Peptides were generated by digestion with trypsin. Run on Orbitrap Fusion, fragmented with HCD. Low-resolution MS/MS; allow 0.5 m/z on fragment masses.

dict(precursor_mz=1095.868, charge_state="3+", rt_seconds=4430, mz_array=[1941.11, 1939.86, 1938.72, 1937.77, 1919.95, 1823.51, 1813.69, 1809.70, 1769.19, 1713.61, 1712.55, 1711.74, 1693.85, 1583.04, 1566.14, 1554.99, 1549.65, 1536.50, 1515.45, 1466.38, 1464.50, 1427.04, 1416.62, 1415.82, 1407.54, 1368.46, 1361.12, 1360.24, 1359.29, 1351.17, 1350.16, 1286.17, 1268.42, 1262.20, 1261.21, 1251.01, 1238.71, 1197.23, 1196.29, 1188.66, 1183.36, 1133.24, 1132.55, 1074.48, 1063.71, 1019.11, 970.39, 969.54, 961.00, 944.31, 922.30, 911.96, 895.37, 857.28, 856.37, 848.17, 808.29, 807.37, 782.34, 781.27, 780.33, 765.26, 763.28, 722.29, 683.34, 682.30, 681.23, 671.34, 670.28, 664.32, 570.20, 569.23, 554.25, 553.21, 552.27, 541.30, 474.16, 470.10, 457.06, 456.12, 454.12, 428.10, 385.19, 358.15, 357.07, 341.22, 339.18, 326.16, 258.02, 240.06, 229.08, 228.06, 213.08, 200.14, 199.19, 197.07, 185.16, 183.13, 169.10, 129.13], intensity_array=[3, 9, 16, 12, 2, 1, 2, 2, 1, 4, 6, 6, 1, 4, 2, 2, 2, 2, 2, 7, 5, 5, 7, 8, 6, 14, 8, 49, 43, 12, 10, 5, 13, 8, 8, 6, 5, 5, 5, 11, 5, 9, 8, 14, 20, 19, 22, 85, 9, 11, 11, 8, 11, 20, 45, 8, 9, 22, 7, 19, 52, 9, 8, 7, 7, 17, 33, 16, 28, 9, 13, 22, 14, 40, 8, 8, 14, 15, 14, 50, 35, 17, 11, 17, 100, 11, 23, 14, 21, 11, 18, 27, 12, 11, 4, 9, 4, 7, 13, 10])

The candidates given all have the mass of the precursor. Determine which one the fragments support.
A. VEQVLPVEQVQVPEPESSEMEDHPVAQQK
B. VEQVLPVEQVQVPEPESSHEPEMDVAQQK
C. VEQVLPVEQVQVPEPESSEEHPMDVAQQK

Candidate A, VEQVLPVEQVQVPEPESSEMEDHPVAQQK.

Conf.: 99%
Identified fragments: y2-NH3 258.02, b3-H2O 339.18, b3 357.07, b3 iso1 358.15, y3-H2O 385.19, b4 456.12, b4 iso1 457.06, y4 474.16, a5 541.30, b5-NH3 552.27, b5 569.23, y6 670.28, y6 iso1 671.34, y19+++ 722.29, b7 765.26, y7 807.37, y7 iso1 808.29, y15++ 856.37, y16-H2O++ 911.96, y8 922.30, b17++ or y25+++ 944.31, y17++ 969.54, y18++ 1019.11, y20++ 1132.55, y21++ 1196.29, y22++ 1261.21, y24-H2O++ 1350.16, y24++ 1359.29, y25++ 1415.82, y15 1711.74, y15 iso1 1712.55, y17 1937.77, y17 iso1 1938.72